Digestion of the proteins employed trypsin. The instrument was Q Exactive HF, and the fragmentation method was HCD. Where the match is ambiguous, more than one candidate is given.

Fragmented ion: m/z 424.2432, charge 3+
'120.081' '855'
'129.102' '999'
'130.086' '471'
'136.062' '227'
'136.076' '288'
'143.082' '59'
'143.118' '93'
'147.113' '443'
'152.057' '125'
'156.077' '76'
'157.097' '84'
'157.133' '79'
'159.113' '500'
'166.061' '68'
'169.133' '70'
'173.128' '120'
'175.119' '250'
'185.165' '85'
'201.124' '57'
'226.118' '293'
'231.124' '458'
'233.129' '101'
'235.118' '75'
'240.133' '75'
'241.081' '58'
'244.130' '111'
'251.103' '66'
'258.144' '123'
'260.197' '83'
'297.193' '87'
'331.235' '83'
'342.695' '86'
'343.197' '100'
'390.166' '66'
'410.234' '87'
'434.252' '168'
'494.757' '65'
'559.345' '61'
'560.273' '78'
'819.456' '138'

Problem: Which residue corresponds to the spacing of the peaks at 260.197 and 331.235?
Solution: A difference of 71.038 is observed; it matches alanine (A), residue mass 71.037.

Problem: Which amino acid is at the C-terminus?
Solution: Residue: lysine (K).

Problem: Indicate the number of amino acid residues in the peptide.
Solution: Peptide length = 11 residues.

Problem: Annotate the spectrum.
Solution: y1-H2O 129.102, a2 159.113, y1-NH3 130.086, y1 147.113, Imm-Y 136.076, b4-H2O 434.252, y7 819.456, y7²⁺ 410.234, b3-H2O 297.193, y2 260.197, y3 331.235, internal PYEVA 560.273, internal PYE 390.166, y5 559.345

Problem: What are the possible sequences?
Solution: SVKHPYEVAIK (confidence 0.99)

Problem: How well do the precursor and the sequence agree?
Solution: The m/z should be 424.2433 in theory, so the error is -0.3 ppm.

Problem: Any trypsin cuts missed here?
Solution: The chain stayed uncut after K3, which makes 1.